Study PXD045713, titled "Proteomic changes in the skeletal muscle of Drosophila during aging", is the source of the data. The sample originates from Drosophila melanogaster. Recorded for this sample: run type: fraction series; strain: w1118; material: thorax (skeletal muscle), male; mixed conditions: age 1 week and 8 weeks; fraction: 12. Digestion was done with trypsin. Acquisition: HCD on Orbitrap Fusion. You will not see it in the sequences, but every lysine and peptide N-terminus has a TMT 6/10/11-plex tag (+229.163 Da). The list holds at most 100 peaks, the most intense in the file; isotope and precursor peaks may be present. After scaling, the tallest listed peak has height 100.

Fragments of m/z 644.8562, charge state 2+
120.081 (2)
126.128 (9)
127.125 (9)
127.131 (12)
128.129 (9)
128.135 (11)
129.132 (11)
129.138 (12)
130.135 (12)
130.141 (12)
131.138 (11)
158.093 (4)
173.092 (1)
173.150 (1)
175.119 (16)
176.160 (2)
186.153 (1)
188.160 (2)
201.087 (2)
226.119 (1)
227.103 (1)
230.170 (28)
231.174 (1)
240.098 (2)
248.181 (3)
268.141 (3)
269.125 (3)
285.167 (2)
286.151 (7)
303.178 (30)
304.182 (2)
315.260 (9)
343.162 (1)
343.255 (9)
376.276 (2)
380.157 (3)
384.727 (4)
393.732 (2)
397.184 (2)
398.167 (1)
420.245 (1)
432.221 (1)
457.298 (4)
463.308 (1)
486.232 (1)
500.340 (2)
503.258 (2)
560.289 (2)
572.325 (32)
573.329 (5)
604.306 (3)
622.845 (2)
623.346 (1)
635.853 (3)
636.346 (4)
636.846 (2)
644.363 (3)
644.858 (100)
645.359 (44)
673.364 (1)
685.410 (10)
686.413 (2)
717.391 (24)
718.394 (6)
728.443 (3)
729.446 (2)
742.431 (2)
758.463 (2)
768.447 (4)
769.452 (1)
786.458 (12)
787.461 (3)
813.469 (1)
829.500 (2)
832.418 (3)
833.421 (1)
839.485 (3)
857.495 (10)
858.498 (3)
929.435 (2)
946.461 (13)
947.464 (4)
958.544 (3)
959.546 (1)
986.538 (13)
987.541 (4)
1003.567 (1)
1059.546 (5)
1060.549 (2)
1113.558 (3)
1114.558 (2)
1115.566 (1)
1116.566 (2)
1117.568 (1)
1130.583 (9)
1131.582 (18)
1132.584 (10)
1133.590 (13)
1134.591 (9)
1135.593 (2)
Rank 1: INDLTAEQR - almost certain
Formula: C51[13C]4H94N15[15N]O19
Precursor error: -0.6 ppm
Protein: Probable galactose-1-phosphate uridylyltransferase (Galt, Q9VMA2)
Residues: 243-251
Fragment ions:
126.128,reporter
127.125,reporter
127.131,reporter
128.129,reporter
128.135,reporter
129.132,reporter
129.138,reporter
130.135,reporter
130.141,reporter
131.138,reporter
158.093,y1-NH3+
173.092,internal TA
175.119,y1+
201.087,internal AE
230.170,whole tag
231.174,whole tag 13C
285.167,y2-H2O+
286.151,y2-NH3+
303.178,y2+
304.182,y2+ 13C
315.260,a1+
343.162,internal NDL
343.255,b1+
432.221,y3+
457.298,b2+
486.232,y4-NH3+
503.258,y4+
572.325,b3+
573.329,b3+ 13C
604.306,y5+
635.853,precursor-H2O++
636.346,precursor-NH3++
636.846,precursor-NH3++ 13C
644.858,precursor++
645.359,precursor++ 13C
685.410,b4+
686.413,b4+ 13C
717.391,y6+
718.394,y6+ 13C
758.463,a5+
768.447,b5-H2O+
769.452,b5-H2O+ 13C
786.458,b5+
787.461,b5+ 13C
829.500,a6+
832.418,y7+
833.421,y7+ 13C
839.485,b6-H2O+
857.495,b6+
858.498,b6+ 13C
929.435,y8-NH3+
946.461,y8+
947.464,y8+ 13C
958.544,a7+
959.546,a7+ 13C
986.538,b7+
987.541,b7+ 13C